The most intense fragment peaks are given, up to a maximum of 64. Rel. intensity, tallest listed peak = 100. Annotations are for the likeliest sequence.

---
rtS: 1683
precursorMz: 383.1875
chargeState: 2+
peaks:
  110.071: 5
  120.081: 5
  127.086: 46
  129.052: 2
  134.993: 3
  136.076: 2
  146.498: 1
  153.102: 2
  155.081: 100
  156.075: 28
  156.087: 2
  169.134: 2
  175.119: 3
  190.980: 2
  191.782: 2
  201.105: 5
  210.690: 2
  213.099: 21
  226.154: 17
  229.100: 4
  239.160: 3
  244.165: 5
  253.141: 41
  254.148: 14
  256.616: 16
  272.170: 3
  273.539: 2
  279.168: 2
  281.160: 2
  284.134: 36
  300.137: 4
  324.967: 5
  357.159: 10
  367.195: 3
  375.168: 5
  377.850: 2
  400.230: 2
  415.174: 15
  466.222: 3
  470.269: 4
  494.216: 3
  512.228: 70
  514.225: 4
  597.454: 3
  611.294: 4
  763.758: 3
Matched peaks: 156.08 is y1 +H | 213.10 is y2 +G | 284.13 is y3 +A | 415.17 is y4 +M | 512.23 is y5 +P | 256.62 is y5++ | 611.29 is y6 +V | 155.08 is b2 +GP | 254.15 is b3 +V | 127.09 is a2 | 226.15 is a3 | 201.11 is int(PM-CO) | 229.10 is int(PM) | 300.14 is int(PMA) | 357.16 is int(PMAG) | 110.07 is immonium H
What it could be: {"GPVPMAGH": 0.99}
Mods: none | Formula: C33H52N10O9S | Mass error: -4.6 ppm | Intensity explained: 76% | Backbone bonds with an ion: 6 of 7 | From protein: Protocadherin alpha-C2 (PCDHAC2, Q9Y5I4) | Position in protein: 341-348 | Protein's organism: Homo sapiens | Residues whose order the peaks leave open: G1-P2

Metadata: Derived from Homo sapiens. Fragmentation was carried out by HCD.